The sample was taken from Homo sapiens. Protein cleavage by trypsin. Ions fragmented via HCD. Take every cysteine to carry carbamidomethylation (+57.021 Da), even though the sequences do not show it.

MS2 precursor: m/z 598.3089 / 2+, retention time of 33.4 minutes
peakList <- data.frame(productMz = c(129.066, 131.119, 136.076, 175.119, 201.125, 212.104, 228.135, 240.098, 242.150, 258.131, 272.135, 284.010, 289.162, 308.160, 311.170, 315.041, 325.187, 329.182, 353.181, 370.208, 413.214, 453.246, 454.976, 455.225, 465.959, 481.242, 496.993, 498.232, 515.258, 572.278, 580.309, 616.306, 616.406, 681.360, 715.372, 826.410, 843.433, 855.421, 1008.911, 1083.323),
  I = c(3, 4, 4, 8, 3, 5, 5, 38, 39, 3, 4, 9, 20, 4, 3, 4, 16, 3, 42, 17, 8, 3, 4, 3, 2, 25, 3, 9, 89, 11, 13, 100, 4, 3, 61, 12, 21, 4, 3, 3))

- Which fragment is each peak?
  * 175.119 = y1 +R
* 289.162 = y2 +N
* 515.258 = y4 +PE
* 616.306 = y5 +T
* 715.372 = y6 +V
* 843.433 = y7 +Q
* 240.098 = b2 +(-17.03)-QQ
* 353.181 = b3 +L
* 481.242 = b4 +Q
* 580.309 = b5 +V
* 681.360 = b6 +T
* 272.135 = y2-17
* 498.232 = y4-17
* 826.410 = y7-17
* 413.214 = y7-18^2
* 212.104 = a2
* 325.187 = a3
* 453.246 = a4
* 201.125 = int. VT
* 228.135 = int. QV
* 242.150 = int. QL
* 311.170 = int. QVT-18
* 329.182 = int. QVT
* 370.208 = int. QLQ

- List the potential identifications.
  (-17.03)-QQLQVTPENR
Match confidence: very high

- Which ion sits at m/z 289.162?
  m/z 289.162 is y2: the last 2 residues (NR), charge 1+.